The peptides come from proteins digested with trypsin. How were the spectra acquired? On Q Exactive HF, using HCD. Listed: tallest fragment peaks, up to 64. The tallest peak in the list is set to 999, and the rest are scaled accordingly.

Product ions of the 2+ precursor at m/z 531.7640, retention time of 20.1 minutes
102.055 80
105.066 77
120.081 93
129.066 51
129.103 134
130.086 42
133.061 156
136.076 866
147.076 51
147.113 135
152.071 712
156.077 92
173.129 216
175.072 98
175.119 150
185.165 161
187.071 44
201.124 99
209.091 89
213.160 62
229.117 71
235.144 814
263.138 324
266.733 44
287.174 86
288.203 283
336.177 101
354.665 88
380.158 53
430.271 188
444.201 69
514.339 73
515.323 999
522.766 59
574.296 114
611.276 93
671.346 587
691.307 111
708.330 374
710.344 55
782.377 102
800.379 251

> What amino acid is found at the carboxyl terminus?
R, that is, arginine.

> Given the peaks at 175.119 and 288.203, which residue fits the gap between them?
Here the gap is 113.084, a match for leucine or isoleucine (L/I) with its residue mass of 113.084.

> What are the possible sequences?
YVEPGNDLR (prob. 0.99)

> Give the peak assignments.
175.119 = y1; 288.203 = y2; 574.296 = y5; 671.346 = y6; 336.177 = y6 2+; 263.138 = b2; 782.377 = y7-H2O; 235.144 = a2; 201.124 = internal VE-CO; 229.117 = internal VE; 102.055 = imm E; 136.076 = imm Y

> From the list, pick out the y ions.
y1, y2, y5 and y6.

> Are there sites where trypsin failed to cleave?
None.